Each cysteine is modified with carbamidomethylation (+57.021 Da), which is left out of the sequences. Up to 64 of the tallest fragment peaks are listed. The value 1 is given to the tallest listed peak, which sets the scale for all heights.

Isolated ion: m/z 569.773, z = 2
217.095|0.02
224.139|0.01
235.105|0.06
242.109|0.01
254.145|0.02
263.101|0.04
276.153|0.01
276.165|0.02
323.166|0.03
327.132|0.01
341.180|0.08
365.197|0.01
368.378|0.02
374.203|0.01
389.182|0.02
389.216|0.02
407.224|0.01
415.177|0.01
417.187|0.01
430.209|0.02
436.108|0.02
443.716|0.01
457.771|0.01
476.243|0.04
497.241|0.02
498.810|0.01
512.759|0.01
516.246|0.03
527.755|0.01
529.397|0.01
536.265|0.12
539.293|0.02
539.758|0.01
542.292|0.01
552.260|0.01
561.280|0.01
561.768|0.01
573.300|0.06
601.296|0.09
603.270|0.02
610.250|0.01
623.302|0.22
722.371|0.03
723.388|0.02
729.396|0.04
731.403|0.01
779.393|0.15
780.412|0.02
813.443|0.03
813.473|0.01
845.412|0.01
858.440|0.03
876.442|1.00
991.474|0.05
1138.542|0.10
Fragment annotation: 235.105 -> a2, 263.101 -> b2, 276.153 -> y2, 341.180 -> internal PGVS, 389.216 -> internal PYK, 430.209 -> y8-17^2, 516.246 -> b5, 536.265 -> y4, 601.296 -> internal PGVSPY, 603.270 -> b6, 623.302 -> y5, 722.371 -> y6, 779.393 -> y7, 858.440 -> y8-18, 876.442 -> y8, 991.474 -> b9, 1138.542 -> precursor
Best hit: FDPGVSPYKE
Match probability: 99%
Modified residues: none
Formula: C53H75N11O17
Calculated mass: 1137.5342 Da
Intensity explained: 76%
From protein: Signal peptidase I (CCNA_01629, A0A0H3C8K1)
Measured neutral mass: 1137.531 Da
Order taken from the database: F1-D2, P7-Y8

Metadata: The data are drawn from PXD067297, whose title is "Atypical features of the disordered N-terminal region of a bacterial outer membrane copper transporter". Sampled organism(s): Caulobacter vibrioides NA1000. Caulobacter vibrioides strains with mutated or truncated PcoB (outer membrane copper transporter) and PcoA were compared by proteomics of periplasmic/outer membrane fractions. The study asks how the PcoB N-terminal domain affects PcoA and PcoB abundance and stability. Recorded for this sample: strain: NA1000; medium: PYE. Cleaved with trypsin. Acquired on timsTOF Pro.